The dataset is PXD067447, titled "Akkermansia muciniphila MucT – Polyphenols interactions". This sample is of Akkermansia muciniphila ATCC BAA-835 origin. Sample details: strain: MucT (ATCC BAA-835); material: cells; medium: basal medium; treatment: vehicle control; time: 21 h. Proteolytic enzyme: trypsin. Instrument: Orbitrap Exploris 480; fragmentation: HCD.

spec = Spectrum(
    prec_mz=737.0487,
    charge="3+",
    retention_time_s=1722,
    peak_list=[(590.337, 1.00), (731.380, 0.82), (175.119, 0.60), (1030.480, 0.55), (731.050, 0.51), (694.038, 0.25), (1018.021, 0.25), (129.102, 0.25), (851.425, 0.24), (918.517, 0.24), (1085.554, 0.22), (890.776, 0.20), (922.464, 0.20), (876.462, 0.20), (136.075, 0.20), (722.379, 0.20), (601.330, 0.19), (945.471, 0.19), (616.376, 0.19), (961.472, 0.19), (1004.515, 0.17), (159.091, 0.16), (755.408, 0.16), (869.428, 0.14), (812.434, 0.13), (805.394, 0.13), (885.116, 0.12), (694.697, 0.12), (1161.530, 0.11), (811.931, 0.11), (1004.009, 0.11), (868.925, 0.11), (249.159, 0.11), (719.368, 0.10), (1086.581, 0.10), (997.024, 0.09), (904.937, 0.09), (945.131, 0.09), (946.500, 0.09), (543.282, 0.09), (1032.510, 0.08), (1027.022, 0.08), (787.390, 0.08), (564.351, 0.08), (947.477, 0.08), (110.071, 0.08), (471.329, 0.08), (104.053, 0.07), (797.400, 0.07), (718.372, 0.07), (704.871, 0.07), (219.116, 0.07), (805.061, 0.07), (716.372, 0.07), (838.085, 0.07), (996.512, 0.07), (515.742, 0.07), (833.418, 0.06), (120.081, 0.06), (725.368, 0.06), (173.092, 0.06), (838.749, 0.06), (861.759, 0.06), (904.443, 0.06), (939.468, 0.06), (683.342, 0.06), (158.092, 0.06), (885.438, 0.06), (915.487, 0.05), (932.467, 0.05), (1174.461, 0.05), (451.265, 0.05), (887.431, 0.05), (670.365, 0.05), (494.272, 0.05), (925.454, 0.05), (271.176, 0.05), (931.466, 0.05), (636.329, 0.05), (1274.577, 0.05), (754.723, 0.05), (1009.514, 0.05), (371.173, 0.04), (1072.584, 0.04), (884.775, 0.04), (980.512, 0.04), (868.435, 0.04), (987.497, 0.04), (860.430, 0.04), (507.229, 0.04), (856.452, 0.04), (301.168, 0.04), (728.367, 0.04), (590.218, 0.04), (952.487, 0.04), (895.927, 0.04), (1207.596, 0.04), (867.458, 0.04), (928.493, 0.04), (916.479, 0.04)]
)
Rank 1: EATRELTNDMIYRGGTLLR
Conf.: 99%
Alternative assignments: none found
Chemical formula: C93H157N29O31S
Calculated monoisotopic mass: 2208.1321 Da
Matched intensity: 52%
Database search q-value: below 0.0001
Protein: 6-phosphofructokinase (Amuc_0210, B2UMA5)
Protein positions: 51-69
Residues whose order the peaks leave open: A2-R4, N8-D9, I11-R13, G14-T16
Explained peaks: y10++ 590.337 | p-NH3+++ 731.380 | y1 175.119 | b9 1030.480 | p-H2O+++ 731.050 | y18+++ 694.038 | b18++ 1018.021 | y8-NH3 918.517 | y15++ 876.462 | imm(Y) 136.075 | y6 616.376 | b17++ 961.472 | y13++ 755.408 | y14++ isotope 812.434 | b10 1161.530 | y14++ 811.931 | b16++ 904.937 | imm(M) 104.053 | b13++ 797.400 | y12++ 704.871 | y17-NH3++ 996.512 | b9++ 515.742 | a2 173.092 | b6-NH3 683.342 | y1-NH3 158.092 | y2-NH3 271.176 | b18-NH3++ 1009.514 | b9-NH3++ 507.229 | b17-H2O++ 952.487 | b16-H2O++ 895.927 | y15-H2O++ 867.458